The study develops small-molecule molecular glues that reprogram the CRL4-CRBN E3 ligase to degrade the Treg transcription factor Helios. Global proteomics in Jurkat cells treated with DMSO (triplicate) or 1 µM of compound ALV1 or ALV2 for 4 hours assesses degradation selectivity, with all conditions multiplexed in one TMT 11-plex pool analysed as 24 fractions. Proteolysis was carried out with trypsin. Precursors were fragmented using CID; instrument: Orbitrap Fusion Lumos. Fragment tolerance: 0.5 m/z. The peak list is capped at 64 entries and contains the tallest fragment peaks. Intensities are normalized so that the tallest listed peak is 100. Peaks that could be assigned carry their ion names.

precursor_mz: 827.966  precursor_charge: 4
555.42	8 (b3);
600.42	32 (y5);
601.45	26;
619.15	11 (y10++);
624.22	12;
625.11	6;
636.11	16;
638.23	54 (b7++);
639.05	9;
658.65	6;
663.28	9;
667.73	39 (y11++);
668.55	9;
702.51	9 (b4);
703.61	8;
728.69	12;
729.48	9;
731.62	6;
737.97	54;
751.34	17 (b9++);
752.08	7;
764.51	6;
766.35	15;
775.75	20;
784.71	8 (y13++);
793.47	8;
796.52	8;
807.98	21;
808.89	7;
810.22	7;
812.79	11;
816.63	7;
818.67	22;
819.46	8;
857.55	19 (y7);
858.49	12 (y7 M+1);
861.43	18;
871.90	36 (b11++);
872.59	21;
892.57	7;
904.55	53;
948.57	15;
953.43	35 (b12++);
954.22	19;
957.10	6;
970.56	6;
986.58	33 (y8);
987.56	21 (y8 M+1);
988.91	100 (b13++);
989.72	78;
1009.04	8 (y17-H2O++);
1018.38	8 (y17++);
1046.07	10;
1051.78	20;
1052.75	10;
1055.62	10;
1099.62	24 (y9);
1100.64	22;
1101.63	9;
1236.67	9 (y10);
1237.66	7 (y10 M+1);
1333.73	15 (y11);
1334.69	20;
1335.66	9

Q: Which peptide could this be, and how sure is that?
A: {"[+229.1629]-IVIFQSK[+229.1629]PEIQYAPHLEQEPTNLR": "very strong"}

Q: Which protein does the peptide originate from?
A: Transmembrane protein 59 (TMEM59, Q9BXS4), residues 177 to 200.

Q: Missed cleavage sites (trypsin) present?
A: None were missed.

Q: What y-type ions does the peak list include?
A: y5, y7, y8, y9, y10, y11, y13 and y17.